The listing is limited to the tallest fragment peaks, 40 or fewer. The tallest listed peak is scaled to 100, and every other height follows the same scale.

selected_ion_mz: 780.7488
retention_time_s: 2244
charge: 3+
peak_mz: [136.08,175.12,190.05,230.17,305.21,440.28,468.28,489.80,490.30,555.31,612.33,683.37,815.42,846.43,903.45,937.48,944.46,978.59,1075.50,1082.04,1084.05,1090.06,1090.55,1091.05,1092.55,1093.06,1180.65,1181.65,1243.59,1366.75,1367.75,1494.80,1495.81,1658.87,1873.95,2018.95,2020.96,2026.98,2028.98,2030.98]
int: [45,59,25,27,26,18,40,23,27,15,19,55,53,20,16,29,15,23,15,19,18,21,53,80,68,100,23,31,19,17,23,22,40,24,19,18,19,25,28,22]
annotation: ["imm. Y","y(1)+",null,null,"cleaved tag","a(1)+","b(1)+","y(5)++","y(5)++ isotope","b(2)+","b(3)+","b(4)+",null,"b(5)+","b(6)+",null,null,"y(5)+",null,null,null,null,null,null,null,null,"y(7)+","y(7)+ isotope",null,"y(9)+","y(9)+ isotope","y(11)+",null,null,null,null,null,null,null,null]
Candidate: [TMTpro]-YSGAYGASVSDEELK[TMTpro]R
How sure: 99%
Alternative assignments: none close
Mods: a TMTpro tag on the N-terminus and a TMTpro tag on K15; Precursor error: -0.4 ppm; Intensity explained: 41%; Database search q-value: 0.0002; Protein: MICOS complex subunit MIC19 (CHCHD3, Q9NX63); Position in protein: 49-64; Neutral mass: 2339.225 Da; Stretches of unproven order: S8-V9, S10-D11, E12-K15

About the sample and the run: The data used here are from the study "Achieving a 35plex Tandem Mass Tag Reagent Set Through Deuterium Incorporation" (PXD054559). The sample comes from Homo sapiens. Sample details: material: cells. Proteins were subjected to digestion with trypsin. Fragmentation was carried out by HCD.